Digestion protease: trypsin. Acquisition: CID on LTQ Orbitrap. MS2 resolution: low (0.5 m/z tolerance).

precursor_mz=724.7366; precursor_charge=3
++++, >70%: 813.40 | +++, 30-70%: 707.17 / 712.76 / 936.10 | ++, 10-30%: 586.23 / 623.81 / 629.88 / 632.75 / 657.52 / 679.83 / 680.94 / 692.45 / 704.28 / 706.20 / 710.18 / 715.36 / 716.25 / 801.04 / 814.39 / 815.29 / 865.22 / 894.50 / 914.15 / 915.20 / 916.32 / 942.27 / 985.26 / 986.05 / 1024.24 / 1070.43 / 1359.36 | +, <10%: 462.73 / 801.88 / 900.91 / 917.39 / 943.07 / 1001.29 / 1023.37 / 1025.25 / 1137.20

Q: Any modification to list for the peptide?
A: None.

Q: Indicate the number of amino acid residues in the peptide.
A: Length: 22 residues.

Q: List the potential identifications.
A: TTVAAKGDAVSTQEPITVAKGK, secure

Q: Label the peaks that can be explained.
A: 586.23 y11++, 629.88 y12++, 801.04 y16++, 813.40 y8, 814.39 y8 M+1, 865.22 y17++, 914.15 b10, 915.20 b10 M+1, 936.10 y19++, 942.27 y9, 985.26 y20++ or b20++, 1001.29 b11, 1070.43 y10, 1359.36 b14

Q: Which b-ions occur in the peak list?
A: b10, b11 and b14.

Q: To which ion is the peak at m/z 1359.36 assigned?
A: Peak at m/z 1359.36, assigned b14: the first 14 residues (TTVAAKGDAVSTQE), charge 1+.